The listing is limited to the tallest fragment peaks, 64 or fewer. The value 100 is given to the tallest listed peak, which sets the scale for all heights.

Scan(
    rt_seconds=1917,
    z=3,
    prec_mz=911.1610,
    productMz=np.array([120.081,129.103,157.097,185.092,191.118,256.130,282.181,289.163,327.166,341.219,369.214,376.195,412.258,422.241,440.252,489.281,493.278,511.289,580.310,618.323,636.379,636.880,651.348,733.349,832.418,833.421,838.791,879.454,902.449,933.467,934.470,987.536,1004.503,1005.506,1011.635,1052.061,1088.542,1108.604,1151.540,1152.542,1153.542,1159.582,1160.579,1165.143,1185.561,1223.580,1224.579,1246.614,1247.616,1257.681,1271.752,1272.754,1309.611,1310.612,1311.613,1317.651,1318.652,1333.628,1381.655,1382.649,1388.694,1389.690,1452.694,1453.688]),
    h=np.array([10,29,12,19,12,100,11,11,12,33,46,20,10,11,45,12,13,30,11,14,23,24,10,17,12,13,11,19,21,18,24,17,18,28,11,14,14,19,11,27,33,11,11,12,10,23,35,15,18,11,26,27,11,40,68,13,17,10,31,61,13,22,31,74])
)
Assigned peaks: Imm-F 120.081 | y1-H2O 129.103 | a2 191.118 | y11++ 636.379 | y11++ isotope 636.880 | y9 1011.635 | b11 1185.561 | y11 1271.752 | y11 isotope 1272.754
Match: AFGQLLEHSSDFKPYSLIARPNIK, possible
Neutral mass: 2730.461 Da
Probably co-isolated: SPAIAASAM[+15.9949]ATVDELSGGR, 2+, precursor 910.44. Ions: b2 185.092 | b3 256.130 | y3 289.163 | b4 369.214 | y4 376.195 | b5 440.252 | y5 489.281 | b6 511.289 | y6 618.323 | y7 733.349 | y8 832.418 | y9 933.467 | y10 1004.503 | y11 1151.540 | y13 1309.611

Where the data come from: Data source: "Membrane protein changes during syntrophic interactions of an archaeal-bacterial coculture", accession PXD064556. Species in the dataset: Nitratidesulfovibrio vulgaris str. Hildenborough and Methanococcus maripaludis S2. Experimental condition: treatment: monoculture; material: whole cells; medium: CCMA medium, anaerobic, 37 °C; time: stationary phase. Peptides were generated by digestion with trypsin. Spectra from Orbitrap Exploris 480, fragmentation method HCD.